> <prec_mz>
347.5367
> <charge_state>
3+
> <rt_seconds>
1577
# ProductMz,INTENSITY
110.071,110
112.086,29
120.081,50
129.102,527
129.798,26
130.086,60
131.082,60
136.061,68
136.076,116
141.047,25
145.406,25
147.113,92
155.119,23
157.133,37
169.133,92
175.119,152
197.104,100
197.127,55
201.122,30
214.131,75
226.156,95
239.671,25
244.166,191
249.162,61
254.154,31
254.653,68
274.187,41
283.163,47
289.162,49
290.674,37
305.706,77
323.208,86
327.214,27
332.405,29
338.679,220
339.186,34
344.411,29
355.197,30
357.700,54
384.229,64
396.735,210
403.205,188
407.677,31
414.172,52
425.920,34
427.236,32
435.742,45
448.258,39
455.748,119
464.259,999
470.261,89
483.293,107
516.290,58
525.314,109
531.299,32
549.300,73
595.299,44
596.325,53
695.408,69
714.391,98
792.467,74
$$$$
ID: LGRPTLNNR
Reliability: confident
Modifications: none | Formula: C43H77N17O13 | Monoisotopic mass: 1039.5887 Da | Precursor error: -0.4 ppm | Share of listed intensity explained: 35% | Observed mass: 1039.588 Da | Cleavage: one end was not made by the enzyme | Residues the ladder does not order: G2-R3, P4-T5
Peak identities: 464.259 y8++; 403.205 y3; 175.119 y1; 455.748 y8-NH3++; 525.314 b5; 714.391 y6; 516.290 y4; 357.700 y6++; 289.162 y2; 427.236 y7-NH3++; 254.154 b5-H2O++; 112.086 imm. R-NH3; 327.214 b3

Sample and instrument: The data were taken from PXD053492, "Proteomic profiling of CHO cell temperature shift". The sample is from Cricetulus griseus. Cells were lysed in RIPA buffer with sonication, then digested with trypsin by semi-automated SP3. Peptides were separated by nano C18 reversed-phase LC with a 150 min gradient and analysed by Orbitrap DDA (top 20 HCD) in positive mode. The sample: strain: CHO-K1 (monoclonal antibody producing); material: cells; medium: SFM-II; treatment: 37 °C (no shift). The digest was prepared with trypsin. The mass spectrometer used was Orbitrap Eclipse, with HCD as the fragmentation method.